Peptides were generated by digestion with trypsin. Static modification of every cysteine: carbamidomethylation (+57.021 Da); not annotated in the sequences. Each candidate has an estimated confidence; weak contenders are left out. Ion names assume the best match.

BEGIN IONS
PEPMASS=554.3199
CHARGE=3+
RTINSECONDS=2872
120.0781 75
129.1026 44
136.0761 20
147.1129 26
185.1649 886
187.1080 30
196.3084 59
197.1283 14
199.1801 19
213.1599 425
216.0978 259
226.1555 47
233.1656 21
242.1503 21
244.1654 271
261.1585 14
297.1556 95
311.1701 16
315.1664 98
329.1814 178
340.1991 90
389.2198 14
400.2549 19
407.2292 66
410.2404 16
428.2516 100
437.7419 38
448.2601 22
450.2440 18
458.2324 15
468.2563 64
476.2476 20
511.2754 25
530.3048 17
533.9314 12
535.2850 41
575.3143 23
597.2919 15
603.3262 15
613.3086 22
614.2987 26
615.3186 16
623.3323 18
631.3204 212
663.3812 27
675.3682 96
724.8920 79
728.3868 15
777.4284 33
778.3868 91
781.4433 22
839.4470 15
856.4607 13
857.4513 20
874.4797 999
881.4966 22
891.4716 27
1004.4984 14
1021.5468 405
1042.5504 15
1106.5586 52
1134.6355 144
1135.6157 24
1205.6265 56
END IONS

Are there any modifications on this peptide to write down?
No reportable modification.

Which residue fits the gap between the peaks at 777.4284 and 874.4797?
Between the peaks lies a gap of 97.0513, matching proline (P), for which the residue mass is 97.0528.

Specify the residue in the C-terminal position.
It is lysine (K).

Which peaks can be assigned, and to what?
mz,ion
147.1129,y1
244.1654,y2
407.2292,y3
535.2850,y4
663.3812,y5
777.4284,y6
389.2198,y6^2
874.4797,y7
437.7419,y7^2
1021.5468,y8
511.2754,y8^2
1134.6355,y9
675.3682,y11^2
724.8920,y12^2
781.4433,y13^2
213.1599,b2
129.1026,y1-H2O
226.1555,y2-H2O
857.4513,y7-NH3
623.3323,y10-NH3^2
185.1649,a2
187.1080,int VS
216.0978,int SQ
233.1656,int LF-CO
242.1503,int QL
261.1585,int LF
297.1556,int VSQ-H2O
311.1701,int SQL-H2O
315.1664,int VSQ
329.1814,int SQL
340.1991,int PNK
428.2516,int LVSQ
468.2563,int PNKQ
476.2476,int SQLF
631.3204,int PNKQY
120.0781,imm. F
136.0761,imm. Y

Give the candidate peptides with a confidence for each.
VLVSQLFPNKQYPK
Assignment confidence: very strong

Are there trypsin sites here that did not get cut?
Yes: after K10 (1 in all).